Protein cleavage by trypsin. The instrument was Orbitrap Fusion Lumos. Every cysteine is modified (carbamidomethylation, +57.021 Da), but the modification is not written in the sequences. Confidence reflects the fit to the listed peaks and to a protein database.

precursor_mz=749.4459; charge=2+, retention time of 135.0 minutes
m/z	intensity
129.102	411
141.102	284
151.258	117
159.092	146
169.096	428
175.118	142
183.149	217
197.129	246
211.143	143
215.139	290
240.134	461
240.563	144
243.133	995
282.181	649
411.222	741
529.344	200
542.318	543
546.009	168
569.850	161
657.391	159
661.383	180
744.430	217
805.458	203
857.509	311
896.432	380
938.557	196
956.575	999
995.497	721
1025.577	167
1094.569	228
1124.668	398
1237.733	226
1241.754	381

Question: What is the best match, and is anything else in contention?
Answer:
#1 KISSIQSIVPALEI | 0.99

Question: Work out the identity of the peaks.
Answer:
- 243.133: y2-H2O
- 282.181: internal PAL
- 411.222: internal PALE
- 529.344: b5
- 542.318: y5
- 657.391: b6
- 744.430: b7
- 857.509: b8
- 938.557: b9-H2O
- 956.575: b9
- 1124.668: b11
- 1237.733: b12